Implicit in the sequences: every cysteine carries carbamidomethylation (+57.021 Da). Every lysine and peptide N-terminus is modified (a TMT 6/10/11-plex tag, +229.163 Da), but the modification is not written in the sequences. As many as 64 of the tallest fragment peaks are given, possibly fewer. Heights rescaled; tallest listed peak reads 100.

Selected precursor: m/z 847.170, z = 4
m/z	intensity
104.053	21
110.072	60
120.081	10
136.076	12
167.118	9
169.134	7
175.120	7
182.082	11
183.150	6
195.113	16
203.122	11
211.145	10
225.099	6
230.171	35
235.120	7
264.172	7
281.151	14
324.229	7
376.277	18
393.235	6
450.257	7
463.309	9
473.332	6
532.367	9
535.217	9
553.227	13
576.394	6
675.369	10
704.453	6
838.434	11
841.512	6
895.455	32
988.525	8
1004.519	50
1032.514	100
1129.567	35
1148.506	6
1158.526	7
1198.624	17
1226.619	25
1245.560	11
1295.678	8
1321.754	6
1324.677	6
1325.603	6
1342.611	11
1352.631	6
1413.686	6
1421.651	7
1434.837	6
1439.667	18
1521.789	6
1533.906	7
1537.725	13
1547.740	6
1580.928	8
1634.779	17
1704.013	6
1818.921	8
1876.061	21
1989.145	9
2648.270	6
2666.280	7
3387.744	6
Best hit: YGPQYGHPPPPPPPPEYGPHADSPVLMVY
Assignment confidence: 0.90
Runners-up: none close
Mods: only the fixed ones
Molecular formula: C158[13C]4H226N35[15N]O42S
Theoretical neutral mass: 3384.6481 Da
Protein match: Heterogeneous nuclear ribonucleoprotein L (HNRNPL, P14866)
Position in protein: 359-387
Cleavage: one end was not made by the enzyme
Order not shown by the fragments: P3-Q4, P10-M27
Peaks accounted for: imm(M) = 104.05 | imm(H) = 110.07 | imm(Y) = 136.08 | PP-CO internal = 167.12 | y1 = 182.08 | PP internal = 195.11 | intact tag = 230.17 | HP internal = 235.12 | y2 = 281.15 | b1 = 393.24 | b2 = 450.26 | b4 = 675.37 | b5 = 838.43 | b6 = 895.46 | a7 = 1004.52 | b7 = 1032.51 | b8 = 1129.57 | a9 = 1198.62 | b9 = 1226.62 | b23-NH3 = 2648.27

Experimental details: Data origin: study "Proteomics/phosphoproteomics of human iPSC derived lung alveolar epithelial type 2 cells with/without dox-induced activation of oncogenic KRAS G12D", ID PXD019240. The sample under study is from Homo sapiens. Experimental condition: strain: iPSC line with NKX2-1 GFP and SFTPC tdTomato reporters; material: iPSC-derived alveolar epithelial type 2 cells; genotype: doxycycline-inducible KRAS G12D in AAVS1; extract: whole proteome; tmt mix: doxycycline vs vehicle. For digestion, trypsin was used. Tandem mass spectra were obtained on Q Exactive HF-X. The peak lists were processed by MaxQuant, which moves fragments of known charge to their 1+ m/z.